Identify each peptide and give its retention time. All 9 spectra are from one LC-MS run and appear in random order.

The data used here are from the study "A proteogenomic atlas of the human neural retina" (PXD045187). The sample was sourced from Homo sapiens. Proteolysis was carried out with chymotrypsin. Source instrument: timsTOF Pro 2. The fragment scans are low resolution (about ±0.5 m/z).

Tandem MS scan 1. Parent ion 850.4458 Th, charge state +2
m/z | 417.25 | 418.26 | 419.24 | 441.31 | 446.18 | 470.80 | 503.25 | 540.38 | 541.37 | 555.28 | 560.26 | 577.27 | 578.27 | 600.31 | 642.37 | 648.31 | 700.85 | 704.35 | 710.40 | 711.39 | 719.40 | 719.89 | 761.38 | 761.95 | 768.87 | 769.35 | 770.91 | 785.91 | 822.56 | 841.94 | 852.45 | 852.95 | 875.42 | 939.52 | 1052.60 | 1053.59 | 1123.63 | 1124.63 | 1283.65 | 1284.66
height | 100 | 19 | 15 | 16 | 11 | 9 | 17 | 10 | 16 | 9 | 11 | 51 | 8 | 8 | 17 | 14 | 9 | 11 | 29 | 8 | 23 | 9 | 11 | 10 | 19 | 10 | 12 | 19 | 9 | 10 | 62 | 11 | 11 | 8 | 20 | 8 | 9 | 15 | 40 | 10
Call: KQAIVGDINIAC[+57.0215]PGML - very strong, 99%
Labelled peaks: 417.25 y4, 577.27 y5 +C[+57.0215], 648.31 y6 +A, 761.38 y7 +I, 875.42 y8 +N, 441.31 b4, 540.38 b5 +V, 939.52 b9, 1052.60 b10 +I, 1123.63 b11 +A, 1283.65 b12 +C[+57.0215], 642.37 b12^2, 719.40 b14^2 +PG, 560.26 y5-NH3, 418.26 y4 M+1, 578.27 y5 M+1, 1053.59 b10 M+1, 1284.66 b12 M+1
Elution time: 34.7 minutes

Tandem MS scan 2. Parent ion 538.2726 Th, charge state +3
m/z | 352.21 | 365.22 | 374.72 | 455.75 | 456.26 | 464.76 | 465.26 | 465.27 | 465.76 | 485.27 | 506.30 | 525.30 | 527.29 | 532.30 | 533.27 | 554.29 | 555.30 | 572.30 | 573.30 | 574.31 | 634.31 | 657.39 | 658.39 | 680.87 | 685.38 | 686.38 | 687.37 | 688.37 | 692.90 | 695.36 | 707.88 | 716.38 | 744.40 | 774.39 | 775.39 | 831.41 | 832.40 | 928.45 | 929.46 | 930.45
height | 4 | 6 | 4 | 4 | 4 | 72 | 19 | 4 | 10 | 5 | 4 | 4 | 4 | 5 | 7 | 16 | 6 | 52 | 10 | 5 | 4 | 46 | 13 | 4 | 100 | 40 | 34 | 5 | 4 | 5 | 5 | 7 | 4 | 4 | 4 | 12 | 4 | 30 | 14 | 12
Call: SRPGSSIPGSPGHTIY - very strong, 99%
Labelled peaks: 533.27 y4, 687.37 y6 +PG, 774.39 y7 +S, 831.41 y8 +G, 928.45 y9 +P, 464.76 y9^2, 485.27 b5, 572.30 b6 +S, 716.38 b15^2, 554.29 b6-H2O, 657.39 a7, 685.38 b7 or y14^2, 573.30 b6 M+1, 688.37 y6 M+1, 832.40 y8 M+1, 929.46 y9 M+1
Elution time: 18.1 minutes

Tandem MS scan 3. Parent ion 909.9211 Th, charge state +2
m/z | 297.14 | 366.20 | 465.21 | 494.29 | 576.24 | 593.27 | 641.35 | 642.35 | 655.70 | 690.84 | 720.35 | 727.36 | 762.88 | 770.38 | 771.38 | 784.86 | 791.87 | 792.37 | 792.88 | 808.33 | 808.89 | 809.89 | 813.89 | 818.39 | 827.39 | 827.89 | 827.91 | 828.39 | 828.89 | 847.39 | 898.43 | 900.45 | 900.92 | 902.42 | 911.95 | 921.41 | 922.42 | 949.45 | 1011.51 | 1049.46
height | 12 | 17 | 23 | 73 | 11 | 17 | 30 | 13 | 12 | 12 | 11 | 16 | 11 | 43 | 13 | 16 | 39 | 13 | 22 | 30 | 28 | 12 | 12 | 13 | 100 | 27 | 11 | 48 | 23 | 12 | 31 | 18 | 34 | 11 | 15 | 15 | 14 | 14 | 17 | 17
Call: AMFDQSQIQEFKEAF - very strong, 99%
Labelled peaks: 366.20 y3 +EAF, 494.29 y4 +K, 641.35 y5 +F, 770.38 y6 +E, 898.43 y7 +Q, 1011.51 y8 +I, 808.89 y13^2, 465.21 b4, 593.27 b5 +Q, 808.33 b7 +SQ, 921.41 b8 +I, 1049.46 b9 +Q, 791.87 b13^2, 827.39 b14^2 +A, 576.24 b5-NH3, 900.92 precursor-H2O^2, 642.35 y5 M+1, 771.38 y6 M+1
Elution time: 37.5 minutes

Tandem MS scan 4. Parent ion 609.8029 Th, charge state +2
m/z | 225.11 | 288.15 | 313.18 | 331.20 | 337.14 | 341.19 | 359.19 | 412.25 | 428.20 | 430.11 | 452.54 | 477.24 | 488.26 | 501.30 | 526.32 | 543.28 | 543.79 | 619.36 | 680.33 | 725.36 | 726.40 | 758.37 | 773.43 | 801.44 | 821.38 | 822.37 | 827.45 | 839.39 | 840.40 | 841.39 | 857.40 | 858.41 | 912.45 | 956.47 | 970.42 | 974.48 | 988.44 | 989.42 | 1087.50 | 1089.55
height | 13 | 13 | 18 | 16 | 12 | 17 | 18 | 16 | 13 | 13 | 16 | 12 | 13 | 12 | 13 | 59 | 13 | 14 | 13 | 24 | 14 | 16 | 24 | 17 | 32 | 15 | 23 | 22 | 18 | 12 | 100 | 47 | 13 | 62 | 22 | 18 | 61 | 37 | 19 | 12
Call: ASTADPLSNMVL - very strong, 99%
Labelled peaks: 773.43 y7, 331.20 b4, 543.28 b6 +DP, 857.40 b9 +LSN, 988.44 b10 +M, 1087.50 b11 +V, 313.18 b4-H2O, 428.20 b5-H2O, 725.36 b8-H2O, 839.39 b9-H2O, 970.42 b10-H2O, 726.40 b8-H2O M+1, 858.41 b9 M+1, 989.42 b10 M+1
Elution time: 39.4 minutes

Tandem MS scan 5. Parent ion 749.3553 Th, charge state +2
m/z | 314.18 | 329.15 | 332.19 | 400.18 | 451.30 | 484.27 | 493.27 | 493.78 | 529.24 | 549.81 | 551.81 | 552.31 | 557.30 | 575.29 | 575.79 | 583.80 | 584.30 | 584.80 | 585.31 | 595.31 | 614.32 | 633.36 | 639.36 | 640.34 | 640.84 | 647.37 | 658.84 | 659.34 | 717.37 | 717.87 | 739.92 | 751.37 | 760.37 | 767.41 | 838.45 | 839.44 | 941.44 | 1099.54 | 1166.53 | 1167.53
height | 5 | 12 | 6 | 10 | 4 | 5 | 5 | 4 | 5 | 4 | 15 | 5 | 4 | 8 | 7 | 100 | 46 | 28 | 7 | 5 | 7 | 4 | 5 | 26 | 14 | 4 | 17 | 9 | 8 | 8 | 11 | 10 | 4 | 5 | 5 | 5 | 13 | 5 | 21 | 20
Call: MSLPQGEKVQAM[+15.9949]Y - very strong, 99%
Labelled peaks: 329.15 y2 +M[+15.9949]Y, 400.18 y3 +A, 941.44 y8, 1166.53 y10 +PQ, 583.80 y10^2, 640.34 y11^2 +L, 332.19 b3 +MSL, 557.30 b5 +PQ, 614.32 b6 +G, 549.81 b10^2, 658.84 b12^2 +AM[+15.9949], 314.18 b3-H2O, 529.24 a5
Elution time: 22.0 minutes

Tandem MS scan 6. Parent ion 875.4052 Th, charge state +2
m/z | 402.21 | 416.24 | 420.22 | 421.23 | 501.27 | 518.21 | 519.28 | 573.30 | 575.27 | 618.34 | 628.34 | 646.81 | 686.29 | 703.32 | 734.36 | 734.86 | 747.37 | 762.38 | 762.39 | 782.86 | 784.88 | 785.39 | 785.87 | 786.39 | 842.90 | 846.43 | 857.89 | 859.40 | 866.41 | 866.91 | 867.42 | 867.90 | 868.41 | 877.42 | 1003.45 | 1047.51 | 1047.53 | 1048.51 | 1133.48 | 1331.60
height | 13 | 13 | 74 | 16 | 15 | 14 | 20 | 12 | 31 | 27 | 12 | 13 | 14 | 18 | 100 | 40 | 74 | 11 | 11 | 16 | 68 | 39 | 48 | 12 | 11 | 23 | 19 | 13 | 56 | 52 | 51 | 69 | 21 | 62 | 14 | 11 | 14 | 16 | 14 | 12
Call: GKEEMQSNVEVVHTY - very strong, 99%
Labelled peaks: 420.22 y3 +HTY, 519.28 y4 +V, 618.34 y5 +V, 747.37 y6 +E, 846.43 y7 +V, 1047.53 y9 +SN, 782.86 y13^2, 575.27 b5, 703.32 b6 +Q, 1003.45 b9 +SNV, 734.36 b13^2, 784.88 b14^2 +T, 402.21 y3-H2O, 501.27 y4-H2O, 686.29 b6-NH3, 416.24 a4, 762.38 a7, 866.41 precursor-H2O^2, 421.23 y3 M+1
Elution time: 17.8 minutes

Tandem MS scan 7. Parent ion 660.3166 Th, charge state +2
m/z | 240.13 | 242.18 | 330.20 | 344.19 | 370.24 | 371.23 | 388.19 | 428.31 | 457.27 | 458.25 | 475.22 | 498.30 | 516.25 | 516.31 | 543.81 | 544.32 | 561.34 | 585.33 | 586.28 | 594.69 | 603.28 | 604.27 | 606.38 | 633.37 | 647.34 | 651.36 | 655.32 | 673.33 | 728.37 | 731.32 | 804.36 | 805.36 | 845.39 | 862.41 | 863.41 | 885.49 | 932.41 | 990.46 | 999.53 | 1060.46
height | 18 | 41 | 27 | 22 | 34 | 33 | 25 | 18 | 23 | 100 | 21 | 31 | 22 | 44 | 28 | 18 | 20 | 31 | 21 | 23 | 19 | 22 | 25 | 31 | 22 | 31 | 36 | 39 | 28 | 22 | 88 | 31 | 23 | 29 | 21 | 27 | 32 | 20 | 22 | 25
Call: SELQSQMQQQL - very strong, 99%
Labelled peaks: 388.19 y3 +QQL, 516.31 y4 +Q, 647.34 y5 +M, 862.41 y7 +SQ, 990.46 y8 +Q, 330.20 b3 +SEL, 458.25 b4 +Q, 673.33 b6 +SQ, 804.36 b7 +M, 932.41 b8 +Q, 1060.46 b9 +Q, 242.18 y2-H2O, 370.24 y3-H2O, 498.30 y4-H2O, 845.39 y7-NH3, 655.32 b6-H2O, 651.36 precursor-H2O^2, 805.36 b7 M+1
Elution time: 23.8 minutes

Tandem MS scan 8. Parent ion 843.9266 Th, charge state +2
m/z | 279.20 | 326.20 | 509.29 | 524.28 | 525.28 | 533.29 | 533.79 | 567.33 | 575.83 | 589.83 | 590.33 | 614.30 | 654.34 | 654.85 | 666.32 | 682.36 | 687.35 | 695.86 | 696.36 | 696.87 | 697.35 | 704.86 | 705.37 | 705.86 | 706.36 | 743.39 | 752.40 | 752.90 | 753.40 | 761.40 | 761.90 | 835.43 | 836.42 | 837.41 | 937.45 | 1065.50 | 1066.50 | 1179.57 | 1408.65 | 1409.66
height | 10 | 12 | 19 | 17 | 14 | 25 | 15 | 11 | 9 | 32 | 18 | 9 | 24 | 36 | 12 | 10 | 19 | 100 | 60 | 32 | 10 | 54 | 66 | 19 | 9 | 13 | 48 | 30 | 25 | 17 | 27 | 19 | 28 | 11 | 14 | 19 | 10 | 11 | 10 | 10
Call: TRFC[+57.0215]TGLTQIETLF - very strong, 99%
Labelled peaks: 279.20 y2 +LF, 509.29 y4 +ET, 666.32 b5, 836.42 b7 +GL, 937.45 b8 +T, 1065.50 b9 +Q, 533.29 b9^2, 589.83 b10^2 +I, 654.34 b11^2 +E, 1408.65 b12 +T, 704.86 b12^2, 761.40 b13^2 +L, 705.37 b6-H2O, 837.41 b7 M+1, 1066.50 b9 M+1, 1409.66 b12 M+1
Elution time: 41.8 minutes

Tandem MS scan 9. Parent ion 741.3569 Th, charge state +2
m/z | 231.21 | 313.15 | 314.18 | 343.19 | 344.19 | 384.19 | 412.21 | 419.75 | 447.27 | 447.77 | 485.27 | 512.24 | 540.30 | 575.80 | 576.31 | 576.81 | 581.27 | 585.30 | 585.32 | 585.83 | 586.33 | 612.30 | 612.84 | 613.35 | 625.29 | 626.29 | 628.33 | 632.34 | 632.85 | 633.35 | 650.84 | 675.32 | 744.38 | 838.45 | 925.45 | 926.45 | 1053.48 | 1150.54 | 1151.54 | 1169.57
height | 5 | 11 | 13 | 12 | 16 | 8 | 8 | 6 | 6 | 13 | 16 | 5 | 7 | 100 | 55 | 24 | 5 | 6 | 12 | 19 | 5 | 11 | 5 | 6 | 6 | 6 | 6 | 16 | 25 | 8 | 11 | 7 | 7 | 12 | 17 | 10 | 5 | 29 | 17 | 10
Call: MSLPQGEKVQAMY - very strong, 99%
Labelled peaks: 313.15 y2 +MY, 384.19 y3 +A, 512.24 y4 +Q, 925.45 y8, 1053.48 y9 +Q, 1150.54 y10 +P, 575.80 y10^2, 632.34 y11^2 +L, 1169.57 b11, 585.32 b11^2, 650.84 b12^2 +M, 314.18 b3-H2O, 412.21 b4-NH3, 540.30 b5-NH3, 926.45 y8 M+1
Elution time: 25.7 minutes